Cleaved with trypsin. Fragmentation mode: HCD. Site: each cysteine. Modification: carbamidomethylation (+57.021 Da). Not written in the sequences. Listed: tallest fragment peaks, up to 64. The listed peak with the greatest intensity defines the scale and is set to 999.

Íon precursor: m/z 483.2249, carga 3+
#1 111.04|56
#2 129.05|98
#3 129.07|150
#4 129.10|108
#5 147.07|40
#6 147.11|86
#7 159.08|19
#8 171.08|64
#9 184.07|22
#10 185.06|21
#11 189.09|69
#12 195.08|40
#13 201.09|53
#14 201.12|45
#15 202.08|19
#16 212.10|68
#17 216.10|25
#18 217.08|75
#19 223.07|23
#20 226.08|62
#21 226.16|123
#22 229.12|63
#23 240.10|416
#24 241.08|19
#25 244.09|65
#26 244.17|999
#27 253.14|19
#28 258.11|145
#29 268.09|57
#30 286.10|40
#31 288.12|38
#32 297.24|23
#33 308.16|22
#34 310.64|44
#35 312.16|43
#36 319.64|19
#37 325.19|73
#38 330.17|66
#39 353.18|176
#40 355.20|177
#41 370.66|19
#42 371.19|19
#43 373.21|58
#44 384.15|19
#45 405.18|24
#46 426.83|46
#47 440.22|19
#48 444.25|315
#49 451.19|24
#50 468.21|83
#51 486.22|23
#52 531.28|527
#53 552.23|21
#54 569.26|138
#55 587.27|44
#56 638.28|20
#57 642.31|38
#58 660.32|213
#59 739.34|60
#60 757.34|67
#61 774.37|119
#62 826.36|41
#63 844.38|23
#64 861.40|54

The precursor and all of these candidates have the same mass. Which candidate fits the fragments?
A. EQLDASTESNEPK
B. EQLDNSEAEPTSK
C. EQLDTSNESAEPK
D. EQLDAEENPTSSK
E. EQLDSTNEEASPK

C, EQLDTSNESAEPK. Totals of matched b and y ions: 6 for A, 4 for B, 12 for C, 4 for D and 8 for E.

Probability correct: 99%
Interpreted peaks: 129.10 (y1-H2O) | 147.11 (y1) | 159.08 (internal-SA) | 171.08 (internal-TS-H2O) | 184.07 (internal-SN-H2O) | 189.09 (internal-TS) | 201.09 (internal-AE) | 201.12 (internal-LD-CO) | 202.08 (internal-SN) | 216.10 (internal-NE-CO) | 217.08 (internal-DT) | 226.08 (internal-NE-H2O) | 226.16 (y2-H2O) | 229.12 (internal-LD) | 240.10 (b2-H2O) | 241.08 (b2-NH3) | 244.09 (internal-NE) | 244.17 (y2) | 258.11 (b2) | 288.12 (internal-ESA) | 312.16 (internal-LDT-H2O) | 330.17 (internal-LDT) | 353.18 (b3-H2O) | 355.20 (y3-H2O) | 371.19 (b3) | 373.21 (y3) | 444.25 (y4) | 468.21 (b4-H2O) | 486.22 (b4) | 531.28 (y5) | 569.26 (b5-H2O) | 587.27 (b5) | 642.31 (y6-H2O) | 660.32 (y6) | 757.34 (y7-NH3) | 774.37 (y7) | 844.38 (y8-NH3) | 861.40 (y8)